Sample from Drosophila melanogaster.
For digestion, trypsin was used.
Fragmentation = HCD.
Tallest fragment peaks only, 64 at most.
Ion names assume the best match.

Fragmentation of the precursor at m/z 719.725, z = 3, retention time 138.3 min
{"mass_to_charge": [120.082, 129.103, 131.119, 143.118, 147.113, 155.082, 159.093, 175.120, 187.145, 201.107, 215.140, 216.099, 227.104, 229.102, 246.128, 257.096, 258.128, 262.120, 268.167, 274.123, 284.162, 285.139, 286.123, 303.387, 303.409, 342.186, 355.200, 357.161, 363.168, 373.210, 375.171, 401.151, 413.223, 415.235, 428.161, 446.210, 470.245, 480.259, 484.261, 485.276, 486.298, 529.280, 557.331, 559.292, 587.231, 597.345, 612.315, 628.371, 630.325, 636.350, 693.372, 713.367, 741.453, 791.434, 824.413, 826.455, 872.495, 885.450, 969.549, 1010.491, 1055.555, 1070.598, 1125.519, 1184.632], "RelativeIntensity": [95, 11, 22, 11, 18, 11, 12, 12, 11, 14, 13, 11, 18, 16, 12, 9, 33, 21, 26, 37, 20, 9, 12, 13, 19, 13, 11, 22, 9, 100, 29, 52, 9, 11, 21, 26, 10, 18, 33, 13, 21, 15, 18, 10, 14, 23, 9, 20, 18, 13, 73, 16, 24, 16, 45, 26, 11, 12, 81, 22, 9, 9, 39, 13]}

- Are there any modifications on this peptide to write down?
  Yes. Modification entry: carbamidomethylation on C2.

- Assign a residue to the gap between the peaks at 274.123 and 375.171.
  The step is 101.048; threonine (T) has residue mass 101.048 and matches it.

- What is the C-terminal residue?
  Residue: lysine (K).

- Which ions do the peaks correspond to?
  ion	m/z
y(1)	147.113
y(3)	373.210
y(4)	486.298
y(5)	557.331
y(6)	628.371
y(7)	741.453
y(8)	872.495
y(9)	969.549
y(9)++	485.276
y(10)	1070.598
y(11)	1184.632
b(2)	274.123
b(3)	375.171
b(5)	559.292
b(7)	713.367
b(8)	826.455
y(1)-H2O	129.103
y(3)-H2O	355.200
b(3)-H2O	357.161
b(4)-H2O	470.245
a(2)	246.128
int(PG)	155.082
int(TI-CO)	187.145
int(PM-CO)	201.107
int(TI)	215.140
int(NT)	216.099
int(PE)	227.104
int(PM)	229.102
int(FN)	262.120
int(PGL)	268.167
int(PML)	342.186
int(FNT)	363.168
int(PMLA)	413.223
int(PGLF)	415.235
int(C[Carbamidomethyl]TIA)	446.210
int(PMLAA)	484.261
int(PGLFN)	529.280
int(PMLAAL)	597.345
int(PGLFNT)	630.325
immonium F	120.082

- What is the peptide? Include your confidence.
  1. IC[Carbamidomethyl]TIAPGLFNTPMLAALPEK [0.99]

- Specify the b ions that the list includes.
  b2, b3, b5, b7 and b8.

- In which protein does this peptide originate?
  3-hydroxyacyl-CoA dehydrogenase type-2 (scu, O18404), residues 187 to 206.